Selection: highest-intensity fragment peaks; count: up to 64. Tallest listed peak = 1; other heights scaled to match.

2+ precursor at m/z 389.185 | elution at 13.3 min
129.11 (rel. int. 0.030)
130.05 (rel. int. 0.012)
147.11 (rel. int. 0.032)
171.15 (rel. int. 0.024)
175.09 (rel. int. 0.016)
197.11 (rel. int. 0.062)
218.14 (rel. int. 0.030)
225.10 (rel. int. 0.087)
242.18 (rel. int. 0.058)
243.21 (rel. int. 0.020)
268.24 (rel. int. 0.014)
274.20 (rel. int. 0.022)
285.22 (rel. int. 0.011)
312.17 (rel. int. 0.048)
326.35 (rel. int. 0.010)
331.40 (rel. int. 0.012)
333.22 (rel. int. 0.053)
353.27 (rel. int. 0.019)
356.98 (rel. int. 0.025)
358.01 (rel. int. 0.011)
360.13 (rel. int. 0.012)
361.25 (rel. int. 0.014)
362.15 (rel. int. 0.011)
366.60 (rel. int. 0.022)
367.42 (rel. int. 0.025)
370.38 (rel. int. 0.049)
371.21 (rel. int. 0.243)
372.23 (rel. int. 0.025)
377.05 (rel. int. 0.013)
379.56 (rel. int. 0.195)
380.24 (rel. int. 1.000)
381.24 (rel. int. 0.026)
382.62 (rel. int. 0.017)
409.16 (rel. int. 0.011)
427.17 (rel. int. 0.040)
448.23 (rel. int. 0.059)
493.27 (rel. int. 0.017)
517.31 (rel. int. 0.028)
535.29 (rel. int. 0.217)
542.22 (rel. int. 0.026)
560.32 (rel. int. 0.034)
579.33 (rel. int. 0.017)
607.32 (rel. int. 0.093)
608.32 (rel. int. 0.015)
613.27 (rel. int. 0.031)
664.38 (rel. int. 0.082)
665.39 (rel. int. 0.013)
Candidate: EISDDAK, firm
Modified residues: none
Explained intensity: 59%
Species: Clostridioides difficile
Observed mass: 776.355 Da
Interpreted peaks:
129.11 y1-H2O
147.11 y1
218.14 y2
225.10 b2-H2O or y4^2
312.17 b3-H2O
333.22 y3
380.24 precursor-H2O^2
427.17 b4-H2O
448.23 y4
517.31 y5-H2O
535.29 y5
542.22 b5-H2O
560.32 b5
613.27 b6-H2O

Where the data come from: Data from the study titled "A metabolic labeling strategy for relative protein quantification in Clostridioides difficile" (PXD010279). Species of origin: Clostridioides difficile 630. Recorded for this sample: strain: 630Δerm; material: cells; extract: cytosolic protein fraction; medium: brain heart infusion (BHI) complex medium; time: late exponential phase; internal standard: 15N-labelled cells grown on 15N-CDCM. The proteins were cleaved with trypsin. The mass spectrometer used was LTQ Orbitrap Velos, with CID as the fragmentation method. Fragments were measured at unit resolution, so match them within 0.5 m/z.